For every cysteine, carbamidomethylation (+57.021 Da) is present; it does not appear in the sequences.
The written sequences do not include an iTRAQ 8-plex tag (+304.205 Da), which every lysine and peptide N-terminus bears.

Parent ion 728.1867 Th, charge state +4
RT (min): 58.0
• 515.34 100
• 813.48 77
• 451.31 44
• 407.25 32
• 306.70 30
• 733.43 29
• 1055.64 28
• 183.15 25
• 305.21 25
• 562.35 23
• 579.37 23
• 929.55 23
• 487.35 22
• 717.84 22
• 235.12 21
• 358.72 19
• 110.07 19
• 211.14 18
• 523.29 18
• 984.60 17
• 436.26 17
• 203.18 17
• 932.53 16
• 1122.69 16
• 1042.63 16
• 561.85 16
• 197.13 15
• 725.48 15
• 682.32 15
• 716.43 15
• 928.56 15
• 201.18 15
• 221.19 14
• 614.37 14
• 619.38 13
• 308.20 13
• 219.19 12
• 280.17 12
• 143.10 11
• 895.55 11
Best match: PIPISTAAPPIQSPLPVIPHQK
ID confidence: probable, 90%
Mods: only the fixed ones
Calculated mass: 2908.7364 Da
Precursor error: -6.4 ppm
Share of listed intensity explained: 67%
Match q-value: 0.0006
Measured neutral mass: 2908.718 Da
Peak assignments:
• 515.34 100 (b2)
• 813.48 77 (y4)
• 451.31 44 (y1)
• 407.25 32 (y4²⁺)
• 306.70 30 (n/a)
• 733.43 29 (n/a)
• 1055.64 28 (b8)
• 183.15 25 (int IP-CO)
• 305.21 25 (n/a)
• 562.35 23 (y2-NH3)
• 579.37 23 (y2)
• 929.55 23 (n/a)
• 487.35 22 (a2)
• 717.84 22 (n/a)
• 235.12 21 (int PH)
• 358.72 19 (y3²⁺)
• 110.07 19 (H immonium)
• 211.14 18 (int IP)
• 523.29 18 (int PPIQS)
• 984.60 17 (b7)
• 436.26 17 (int PPIQ)
• 203.18 17 (n/a)
• 932.53 16 (n/a)
• 1122.69 16 (y7)
• 1042.63 16 (n/a)
• 561.85 16 (y7²⁺)
• 197.13 15 (int PV)
• 725.48 15 (b4)
• 682.32 15 (n/a)
• 716.43 15 (y3)
• 928.56 15 (n/a)
• 201.18 15 (n/a)
• 221.19 14 (n/a)
• 614.37 14 (n/a)
• 619.38 13 (n/a)
• 308.20 13 (int PPI)
• 219.19 12 (n/a)
• 280.17 12 (n/a)
• 143.10 11 (n/a)
• 895.55 11 (b6-H2O)

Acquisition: The sample was prepared from Sus scrofa domesticus. Sample details: run type: fraction series; strain: Duroc x Landrace x Large White crossbred; material: longissimus dorsi skeletal muscle; multiplexed diets: control (1.31% lysine), lysine deficiency (0.83% lysine), lysine rescue, pooled reference; fraction: 14. The digesting enzyme was trypsin. Setup: Orbitrap Fusion, HCD.